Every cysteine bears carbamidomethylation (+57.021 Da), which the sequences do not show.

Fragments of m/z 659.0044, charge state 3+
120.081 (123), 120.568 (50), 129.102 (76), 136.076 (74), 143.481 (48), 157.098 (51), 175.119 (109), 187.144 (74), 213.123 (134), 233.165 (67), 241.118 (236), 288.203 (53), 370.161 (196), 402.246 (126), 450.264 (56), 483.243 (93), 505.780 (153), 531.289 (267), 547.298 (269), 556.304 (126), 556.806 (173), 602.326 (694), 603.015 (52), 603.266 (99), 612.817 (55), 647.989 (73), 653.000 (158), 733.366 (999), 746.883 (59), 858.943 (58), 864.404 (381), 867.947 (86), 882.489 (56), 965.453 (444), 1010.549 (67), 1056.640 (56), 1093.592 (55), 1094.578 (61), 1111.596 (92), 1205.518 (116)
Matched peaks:
175.12,y(1)
288.20,y(2)
402.25,y(3)
531.29,y(4)
602.33,y(5)
733.37,y(6)
864.40,y(7)
965.45,y(8)
746.88,y(13) 2+
867.95,y(15) 2+
241.12,b(2)
370.16,b(3)
483.24,b(4)
882.49,b(8)
1010.55,b(9)
505.78,b(9) 2+
1111.60,b(10)
556.30,b(10) 2+
858.94,y(15)-H2O 2+
1093.59,b(10)-H2O
1094.58,b(10)-NH3
547.30,b(10)-H2O 2+
612.82,b(11)-H2O 2+
213.12,a(2)
653.00,prec-H2O 3+
556.81,b(10) 2+ 13C
Putative IDs:
* [Delta:H(2)C(2)]-VDELKGTLQTMMAENIR (confidence 80%)

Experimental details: Organism: Caenorhabditis elegans. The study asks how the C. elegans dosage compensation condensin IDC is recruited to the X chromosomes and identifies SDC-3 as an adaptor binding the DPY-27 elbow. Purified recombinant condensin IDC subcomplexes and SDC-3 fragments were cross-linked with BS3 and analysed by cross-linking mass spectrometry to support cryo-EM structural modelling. Experimental condition: treatment: BS3 cross-linking; dose: 0.5 mM BS3; extract: in-gel trypsin digest of cross-linked bands. The proteins had been digested by trypsin. MS used: Orbitrap Ascend.